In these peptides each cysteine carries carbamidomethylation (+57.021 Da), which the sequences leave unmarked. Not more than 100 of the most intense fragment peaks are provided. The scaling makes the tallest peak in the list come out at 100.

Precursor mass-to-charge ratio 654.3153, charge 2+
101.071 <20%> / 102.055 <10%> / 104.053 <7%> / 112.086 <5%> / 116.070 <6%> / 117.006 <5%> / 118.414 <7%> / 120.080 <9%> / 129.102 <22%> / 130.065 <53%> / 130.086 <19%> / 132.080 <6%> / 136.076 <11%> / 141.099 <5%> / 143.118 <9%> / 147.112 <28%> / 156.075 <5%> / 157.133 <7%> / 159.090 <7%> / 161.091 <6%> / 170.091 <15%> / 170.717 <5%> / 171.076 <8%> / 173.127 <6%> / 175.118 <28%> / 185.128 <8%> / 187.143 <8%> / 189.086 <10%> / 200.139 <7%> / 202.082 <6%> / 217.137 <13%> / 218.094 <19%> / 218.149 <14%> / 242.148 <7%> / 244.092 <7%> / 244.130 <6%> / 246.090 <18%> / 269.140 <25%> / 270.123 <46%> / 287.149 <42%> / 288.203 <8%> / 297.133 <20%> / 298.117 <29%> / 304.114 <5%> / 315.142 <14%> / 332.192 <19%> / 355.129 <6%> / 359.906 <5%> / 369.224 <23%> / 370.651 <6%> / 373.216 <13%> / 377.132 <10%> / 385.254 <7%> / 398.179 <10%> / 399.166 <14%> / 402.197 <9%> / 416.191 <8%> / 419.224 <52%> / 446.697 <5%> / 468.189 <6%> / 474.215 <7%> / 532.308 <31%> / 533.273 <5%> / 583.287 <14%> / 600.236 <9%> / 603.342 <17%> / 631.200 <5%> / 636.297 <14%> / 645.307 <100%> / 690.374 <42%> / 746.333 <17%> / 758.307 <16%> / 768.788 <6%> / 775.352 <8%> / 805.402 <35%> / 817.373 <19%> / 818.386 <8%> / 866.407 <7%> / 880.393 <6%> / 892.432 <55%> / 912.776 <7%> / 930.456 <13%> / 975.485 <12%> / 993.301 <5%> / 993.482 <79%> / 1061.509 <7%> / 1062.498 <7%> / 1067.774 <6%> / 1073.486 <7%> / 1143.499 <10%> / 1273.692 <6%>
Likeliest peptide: QWTSDSALSNAK (confidence 99%)
Modifications: none
Monoisotopic mass: 1306.6153 Da
Matched intensity: 56%
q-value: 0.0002
Order not fixed by the main ion series: Q1-W2
Annotation: {"y1": 147.112, "y2": 218.149, "y3": 332.192, "y4": 419.224, "y5": 532.308, "y6": 603.342, "y7": 690.374, "y8": 805.402, "y9": 892.432, "y10": 993.482, "b2": 315.142, "b3": 416.191, "y1-H2O": 129.102, "y1-NH3": 130.086, "y2-H2O": 200.139, "y4-NH3": 402.197, "b2-H2O": 297.133, "b2-NH3": 298.117, "b3-H2O": 398.179, "b3-NH3": 399.166, "b5-H2O": 600.236, "b7-H2O": 758.307, "b11-H2O": 1143.499, "a1": 101.071, "a2": 287.149, "p-H2O++": 645.307, "int(AL-CO)": 157.133, "int(TS-CO)": 161.091, "int(TS-H2O)": 171.076, "int(AL)": 185.128, "int(TS)": 189.086, "int(SN)": 202.082, "int(TSD)": 304.114, "immonium W": 159.090}
Another precursor seems to contribute: NMMLASGNDPTR/2 at m/z 653.80, with y1 175.118, b2 246.090, y3 373.216, b3 377.132, y8 817.373, y9 930.456

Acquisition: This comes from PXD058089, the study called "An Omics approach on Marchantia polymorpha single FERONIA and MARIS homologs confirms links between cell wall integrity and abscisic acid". Biological source: Marchantia polymorpha. Sample details: run type: fraction series; material: thallus with rhizoids; pooled conditions: Tak-1, Tak-2, Mpfer-1, Mpmri-1; extract: strong cation exchange fractionation; fraction: SCX fraction 6. Digestion: trypsin. Instrument: Q Exactive Plus, HCD.